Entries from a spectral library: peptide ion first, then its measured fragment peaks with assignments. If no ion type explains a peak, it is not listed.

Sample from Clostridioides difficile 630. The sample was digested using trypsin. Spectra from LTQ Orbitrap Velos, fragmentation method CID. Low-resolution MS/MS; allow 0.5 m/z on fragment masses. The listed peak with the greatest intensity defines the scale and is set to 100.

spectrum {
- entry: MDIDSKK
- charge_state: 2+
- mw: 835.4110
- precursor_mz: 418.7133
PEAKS
219.07		9 <a2>
247.04		53 <b2>
295.60		13 <y5(2+)>
360.19		12 <b3>
362.27		26 <y3>
459.29		5 <y4-H2O>
475.22		18 <b4>
477.32		46 <y4>
572.42		8 <y5-H2O>
590.38		100 <y5>
591.39		11 <y5 isotope>
687.36		11 <y6-H2O>
690.35		5 <b6>
705.42		79 <y6>
706.36		17 <y6 isotope>
}
ID confidence: high, 99%